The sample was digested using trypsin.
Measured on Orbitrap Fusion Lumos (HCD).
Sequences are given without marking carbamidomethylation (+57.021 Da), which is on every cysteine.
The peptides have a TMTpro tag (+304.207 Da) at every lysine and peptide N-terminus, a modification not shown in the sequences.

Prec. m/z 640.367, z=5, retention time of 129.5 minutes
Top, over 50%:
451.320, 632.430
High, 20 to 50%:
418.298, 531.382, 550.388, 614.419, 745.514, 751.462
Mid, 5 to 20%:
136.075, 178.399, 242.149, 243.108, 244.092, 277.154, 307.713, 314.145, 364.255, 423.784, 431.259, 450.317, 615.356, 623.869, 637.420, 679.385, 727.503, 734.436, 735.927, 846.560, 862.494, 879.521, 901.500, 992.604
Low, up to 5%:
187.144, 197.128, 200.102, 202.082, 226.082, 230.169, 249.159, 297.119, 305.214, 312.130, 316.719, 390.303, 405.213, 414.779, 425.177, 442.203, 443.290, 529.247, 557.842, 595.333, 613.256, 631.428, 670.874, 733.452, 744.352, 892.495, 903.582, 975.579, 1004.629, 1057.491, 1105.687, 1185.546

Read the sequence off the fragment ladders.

Precursor m/z 640.367 at 5+ works out to 3196.799 Da neutral mass.

y series, reading in from the C-terminus, initial value water plus a proton (19.018):
y1 451.320: +432.302 = K(+304.21)
y2 550.388: +99.068 = V
y3 637.420: +87.032 = S
y4 751.462: +114.042 = N
y5 879.521: +128.059 = Q
y6 992.604: +113.083 = L/I
y7 1105.687: +113.083 = L/I
From the end of the y ladder to the whole peptide (MH+): 2092.12 = an unassigned stretch

Reading from the N-terminal end, the b series starts at a proton (1.007):
b1 418.298: +417.291 = L/I with the terminal +304.21
b2 531.382: +113.084 = L/I
b3 632.430: +101.048 = T
b4 745.514: +113.084 = L/I
b5 846.560: +101.046 = T
b6 903.582: +57.022 = G
b7 1004.629: +101.047 = T

b 1004.629 plus y 1105.687 differs from the neutral mass plus two protons by 1088.50 = an unassigned stretch

These steps get as far as LLTLTGT[1088.50 Da]LLQNSVK, leaving the gaps open. Any L could be I.

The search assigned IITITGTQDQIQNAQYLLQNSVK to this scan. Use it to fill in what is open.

- QDQIQNAQY: calculated 1088.489, observed 1088.50
The peptide's calculated mass is 3196.795 Da.

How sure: 99%
Interpreted peaks: 451.320 = y1; 632.430 = b3; 550.388 = y2; 614.419 = b3-H2O; 745.514 = b4; 531.382 = b2; 751.462 = y4; 418.298 = b1; 637.420 = y3; 136.075 = immonium Y; 846.560 = b5; 242.149 = int. QI; 879.521 = y5; 862.494 = y5-NH3; 727.503 = b4-H2O; 314.145 = int. QNA; 243.108 = int. QN; 244.092 = int. QD; 992.604 = y6; 431.259 = y5-H2O++; 277.154 = int. YL; 305.214 = tag ion; 903.582 = b6; 405.213 = int. QYL; 733.452 = y4-H2O; 1004.629 = b7; 975.579 = y6-NH3; 1105.687 = y7; 390.303 = a1; 442.203 = int. QNAQ; 202.082 = int. NS; 200.102 = int. AQ; 249.159 = int. YL-CO